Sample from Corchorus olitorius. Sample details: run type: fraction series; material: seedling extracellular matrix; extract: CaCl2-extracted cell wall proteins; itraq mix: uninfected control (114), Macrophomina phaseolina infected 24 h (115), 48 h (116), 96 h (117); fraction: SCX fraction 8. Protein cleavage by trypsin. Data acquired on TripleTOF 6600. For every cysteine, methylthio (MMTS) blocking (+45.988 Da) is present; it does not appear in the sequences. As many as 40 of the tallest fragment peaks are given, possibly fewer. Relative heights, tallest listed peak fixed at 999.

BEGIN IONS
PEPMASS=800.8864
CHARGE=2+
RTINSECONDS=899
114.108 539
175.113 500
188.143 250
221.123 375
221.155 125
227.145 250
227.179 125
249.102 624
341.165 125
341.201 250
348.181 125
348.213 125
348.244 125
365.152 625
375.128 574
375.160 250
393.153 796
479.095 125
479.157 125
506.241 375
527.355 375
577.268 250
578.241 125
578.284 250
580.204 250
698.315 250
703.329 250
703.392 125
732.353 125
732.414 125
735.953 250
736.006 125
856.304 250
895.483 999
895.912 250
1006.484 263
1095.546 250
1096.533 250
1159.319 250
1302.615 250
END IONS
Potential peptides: {"[Gln->pyro-Glu]-QHGSLAEYTVVEER": "very strong"}
Modified residues: cyclisation to pyroglutamate on the N-terminus; Elemental formula: C69H105N19O25; Error: +3.3 ppm; Cleavages seen: 7 of 13; Protein's organism: Corchorus olitorius; Order not fixed by the main ion series: Q1-H2, G3-S4, T9-E13
Matched peaks: y1 = 175.11 | b2 = 249.10 | b4-H2O = 375.13 | b4 = 393.15 | b5 = 506.24 | b6 = 577.27 | y6 = 732.41 | y7 = 895.48 | y8-H2O = 1006.48 | y9 = 1095.55 | y9+i = 1096.53